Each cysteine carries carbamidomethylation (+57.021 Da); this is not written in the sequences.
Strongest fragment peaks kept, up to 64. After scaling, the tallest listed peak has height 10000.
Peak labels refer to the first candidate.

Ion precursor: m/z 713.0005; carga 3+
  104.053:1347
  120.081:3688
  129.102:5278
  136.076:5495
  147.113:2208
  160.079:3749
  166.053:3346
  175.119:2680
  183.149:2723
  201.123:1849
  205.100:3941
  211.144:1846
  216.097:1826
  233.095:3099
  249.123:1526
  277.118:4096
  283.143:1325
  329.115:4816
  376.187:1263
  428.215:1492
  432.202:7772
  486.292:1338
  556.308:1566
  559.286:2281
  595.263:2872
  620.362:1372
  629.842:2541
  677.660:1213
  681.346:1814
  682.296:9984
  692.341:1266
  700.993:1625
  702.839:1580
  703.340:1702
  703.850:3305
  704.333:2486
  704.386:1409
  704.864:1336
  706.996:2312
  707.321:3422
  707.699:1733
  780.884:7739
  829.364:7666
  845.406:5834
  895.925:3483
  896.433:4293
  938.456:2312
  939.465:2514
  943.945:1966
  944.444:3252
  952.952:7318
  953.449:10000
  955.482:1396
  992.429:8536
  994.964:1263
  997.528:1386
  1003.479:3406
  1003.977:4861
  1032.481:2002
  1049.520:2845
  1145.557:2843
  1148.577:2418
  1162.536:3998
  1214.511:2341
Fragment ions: y1 = 175.119, y3 = 432.202, y4 = 595.263, y5 = 682.296, y6 = 829.364, y7 = 992.429, y9 = 1162.536, y11^2+ = 702.839, y13^2+ = 780.884, y14^2+ = 845.406, y15^2+ = 895.925, y16^2+ = 952.952, y17^2+ = 1003.479, b2 = 233.095, b10 = 1032.481, b11 = 1145.557, y16-H2O^2+ = 943.945, y16-NH3^2+ = 944.444, y17-NH3^2+ = 994.964, a2 = 205.100, precursor-H2O^3+ = 706.996, precursor-NH3^3+ = 707.321, internal-TN = 216.097, imm(M) = 104.053, imm(F) = 120.081, imm(Y) = 136.076, y11^2+ isotope = 703.340, y15^2+ isotope = 896.433, y16^2+ isotope = 953.449, y17^2+ isotope = 1003.977
Hits:
  MTNTEGVNKGIYFSYPCR (firm)
PTMs: only the fixed ones | Formula: C93H141N25O29S2 | Mass error: +1.3 ppm | Matched intensity: 63% | Bond coverage: 14 of 17

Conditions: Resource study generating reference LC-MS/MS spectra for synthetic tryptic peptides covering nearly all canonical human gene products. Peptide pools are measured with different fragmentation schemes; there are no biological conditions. Conditions of this sample: run type: standard. Fragment ions were generated by HCD. No biological sample was used; the peptides were synthesised.